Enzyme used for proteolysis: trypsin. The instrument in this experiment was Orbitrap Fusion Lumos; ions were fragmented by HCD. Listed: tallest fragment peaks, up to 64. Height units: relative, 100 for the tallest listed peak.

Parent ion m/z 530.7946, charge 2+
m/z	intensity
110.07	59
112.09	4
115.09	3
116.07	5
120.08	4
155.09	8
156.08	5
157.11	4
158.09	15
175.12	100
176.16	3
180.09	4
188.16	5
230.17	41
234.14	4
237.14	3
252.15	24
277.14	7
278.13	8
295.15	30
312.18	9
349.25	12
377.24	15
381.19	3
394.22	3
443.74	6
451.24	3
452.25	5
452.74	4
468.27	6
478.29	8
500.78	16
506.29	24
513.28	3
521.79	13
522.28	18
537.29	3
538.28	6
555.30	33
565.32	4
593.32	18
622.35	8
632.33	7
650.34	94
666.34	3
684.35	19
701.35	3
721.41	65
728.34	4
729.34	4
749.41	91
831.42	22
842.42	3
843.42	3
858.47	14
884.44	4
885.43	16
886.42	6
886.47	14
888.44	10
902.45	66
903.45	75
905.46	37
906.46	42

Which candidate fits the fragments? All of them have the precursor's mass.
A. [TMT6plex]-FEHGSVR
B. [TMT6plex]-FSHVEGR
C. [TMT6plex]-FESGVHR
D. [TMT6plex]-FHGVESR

Answer: C

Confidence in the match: confident
Peak identities: y1 +R 175.12 | y2 +H 312.18 | y4 +GV 468.27 | y5 +S 555.30 | y6 +E 684.35 | b1 +[TMT6plex]-F 377.24 | b2 +E 506.29 | b3 +S 593.32 | b4 +G 650.34 | b5 +V 749.41 | b6 +H 886.47 | b6^2 443.74 | y1-H2O 157.11 | y1-NH3 158.09 | y2-NH3 295.15 | y3-NH3 394.22 | y4-NH3 451.24 | y5-H2O 537.29 | y5-NH3 538.28 | y6-H2O 666.34 | b4-H2O 632.33 | a1 349.25 | a2 478.29 | a3 565.32 | a4 622.35 | a5 721.41 | a6 858.47 | parent-H2O^2 521.79 | parent-NH3^2 522.28 | int VH 237.14 | int SGVH 381.19 | H immonium 110.07 | R-NH3 immonium 112.09 | F immonium 120.08 | cleaved tag 230.17